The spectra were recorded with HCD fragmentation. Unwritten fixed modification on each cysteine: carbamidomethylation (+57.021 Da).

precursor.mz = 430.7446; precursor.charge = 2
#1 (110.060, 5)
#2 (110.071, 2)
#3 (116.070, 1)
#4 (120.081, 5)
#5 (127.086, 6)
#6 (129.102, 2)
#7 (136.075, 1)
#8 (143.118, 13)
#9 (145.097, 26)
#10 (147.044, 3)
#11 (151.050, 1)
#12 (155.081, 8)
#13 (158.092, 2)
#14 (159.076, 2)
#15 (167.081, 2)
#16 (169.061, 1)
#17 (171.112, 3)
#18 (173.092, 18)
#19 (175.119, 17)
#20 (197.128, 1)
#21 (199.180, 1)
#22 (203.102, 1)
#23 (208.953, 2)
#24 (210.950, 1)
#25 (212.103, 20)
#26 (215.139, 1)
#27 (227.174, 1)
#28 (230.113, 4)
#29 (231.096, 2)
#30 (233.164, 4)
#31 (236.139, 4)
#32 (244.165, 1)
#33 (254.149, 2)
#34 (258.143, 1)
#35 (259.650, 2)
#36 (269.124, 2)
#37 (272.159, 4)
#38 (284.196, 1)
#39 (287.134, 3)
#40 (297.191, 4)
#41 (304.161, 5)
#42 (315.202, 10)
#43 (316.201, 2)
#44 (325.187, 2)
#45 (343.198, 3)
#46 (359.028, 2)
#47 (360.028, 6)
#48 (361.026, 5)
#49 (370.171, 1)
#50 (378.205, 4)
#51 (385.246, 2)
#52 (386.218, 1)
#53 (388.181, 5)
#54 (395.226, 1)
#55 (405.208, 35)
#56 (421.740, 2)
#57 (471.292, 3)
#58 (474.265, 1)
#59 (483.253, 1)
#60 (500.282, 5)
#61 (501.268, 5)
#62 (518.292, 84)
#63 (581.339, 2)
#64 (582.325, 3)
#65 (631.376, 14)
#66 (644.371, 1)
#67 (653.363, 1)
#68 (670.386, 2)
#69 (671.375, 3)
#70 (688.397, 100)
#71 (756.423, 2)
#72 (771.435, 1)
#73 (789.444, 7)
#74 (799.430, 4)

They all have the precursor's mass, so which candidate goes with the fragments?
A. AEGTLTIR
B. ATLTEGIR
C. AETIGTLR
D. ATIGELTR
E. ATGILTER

ATGILTER, option E.

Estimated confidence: firm
Fragment matches: 143.118 = int. GI-CO, 145.097 = a2+, 155.081 = b2-H2O+, 158.092 = y1-NH3+, 159.076 = int. TG, 171.112 = int. GI, 173.092 = b2+, 175.119 = y1+, 197.128 = int. LT-H2O, 199.180 = int. IL-CO, 203.102 = int. TE-CO, 212.103 = b3-H2O+, 215.139 = int. LT, 227.174 = int. IL, 230.113 = b3+, 231.096 = int. TE, 254.149 = int. TGI-H2O, 259.650 = y4++, 272.159 = int. TGI, 284.196 = int. GIL, 287.134 = y2-NH3+, 304.161 = y2+, 315.202 = a4+, 325.187 = b4-H2O+, 343.198 = b4+, 385.246 = int. TGIL, 386.218 = y7-H2O++, 388.181 = y3-NH3+, 395.226 = y7++, 405.208 = y3+, 421.740 = precursor-H2O++, 500.282 = y4-H2O+, 501.268 = y4-NH3+, 518.292 = y4+, 631.376 = y5+, 670.386 = y6-H2O+, 671.375 = y6-NH3+, 688.397 = y6+, 771.435 = y7-H2O+, 789.444 = y7+